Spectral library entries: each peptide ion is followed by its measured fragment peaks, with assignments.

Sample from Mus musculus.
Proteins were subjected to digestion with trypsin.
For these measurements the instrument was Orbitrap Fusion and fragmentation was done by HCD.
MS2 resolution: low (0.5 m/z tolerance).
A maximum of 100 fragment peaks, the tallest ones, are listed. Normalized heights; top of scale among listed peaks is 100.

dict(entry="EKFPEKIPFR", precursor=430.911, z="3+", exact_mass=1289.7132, data=[(129.1, 68), (130.1, 6), (143.1, 7), (159.1, 5), (175.1, 25, "y1"), (199.1, 8), (210.1, 15, "y3++"), (217.1, 8), (227.1, 16), (240.1, 21, "b2-H2O"), (245.1, 8), (258.2, 6, "b2"), (305.1, 5, "y2-NH3"), (322.2, 11, "y2"), (337.2, 6), (355.1, 23), (369.2, 7), (387.2, 9, "b3-H2O"), (402.2, 13, "y3-NH3"), (405.2, 6, "b3"), (419.2, 100, "y3"), (420.1, 14, "y3 13C"), (443.8, 11, "y7++"), (484.2, 6, "b4-H2O"), (502.3, 6, "b4"), (517.3, 4, "y8++"), (532.3, 20, "y4"), (533.3, 5, "y4 13C"), (585.3, 4), (597.4, 5), (613.3, 8, "b5-H2O"), (614.3, 3, "b5-H2O 13C"), (615.3, 2), (642.3, 2), (660.4, 13, "y5"), (661.4, 2, "y5 13C"), (741.4, 4, "b6-H2O"), (742.4, 1), (759.5, 2, "b6"), (771.4, 1), (789.5, 7, "y6"), (790.5, 2, "y6 13C"), (886.5, 3, "y7")])
Probability correct: 0.99